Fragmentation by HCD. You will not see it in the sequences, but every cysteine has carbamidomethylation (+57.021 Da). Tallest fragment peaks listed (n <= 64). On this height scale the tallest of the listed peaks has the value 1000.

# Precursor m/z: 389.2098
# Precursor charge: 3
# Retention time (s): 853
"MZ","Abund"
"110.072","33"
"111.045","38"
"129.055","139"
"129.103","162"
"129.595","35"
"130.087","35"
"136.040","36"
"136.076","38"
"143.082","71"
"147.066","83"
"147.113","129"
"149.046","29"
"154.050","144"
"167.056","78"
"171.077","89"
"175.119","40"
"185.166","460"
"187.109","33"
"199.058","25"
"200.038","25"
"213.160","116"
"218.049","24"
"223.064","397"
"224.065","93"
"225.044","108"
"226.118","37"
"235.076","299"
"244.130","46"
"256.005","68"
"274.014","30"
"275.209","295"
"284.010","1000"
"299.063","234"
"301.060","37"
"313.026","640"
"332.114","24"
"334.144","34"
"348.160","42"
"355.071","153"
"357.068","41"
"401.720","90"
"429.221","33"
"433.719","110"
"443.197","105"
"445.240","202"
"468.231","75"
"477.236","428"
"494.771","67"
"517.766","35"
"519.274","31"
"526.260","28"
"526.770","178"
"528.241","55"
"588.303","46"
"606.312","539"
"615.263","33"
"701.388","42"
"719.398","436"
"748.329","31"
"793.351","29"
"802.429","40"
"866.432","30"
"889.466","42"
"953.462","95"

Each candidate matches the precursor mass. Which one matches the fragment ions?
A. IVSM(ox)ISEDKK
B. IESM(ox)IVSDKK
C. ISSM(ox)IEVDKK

(A)
The counts of b and y ions that match are 11 for A, 3 for B and 3 for C.

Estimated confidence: 0.99
Labelled peaks:
* 147.113 = y1
* 275.209 = y2
* 519.274 = y4
* 606.312 = y5
* 719.398 = y6
* 866.432 = y7
* 433.719 = y7++
* 953.462 = y8
* 477.236 = y8++
* 526.770 = y9++
* 213.160 = b2
* 129.103 = y1-H2O
* 130.087 = y1-NH3
* 129.595 = y2-NH3++
* 187.109 = y3-NH3++
* 588.303 = y5-H2O
* 701.388 = y6-H2O
* 802.429 = y7-CH4SO
* 401.720 = y7-CH4SO++
* 889.466 = y8-CH4SO
* 445.240 = y8-CH4SO++
* 468.231 = y8-H2O++
* 494.771 = y9-CH4SO++
* 517.766 = y9-H2O++
* 429.221 = b4-H2O
* 185.166 = a2
* 334.144 = int(VSM(ox))
* 348.160 = int(SM(ox)I)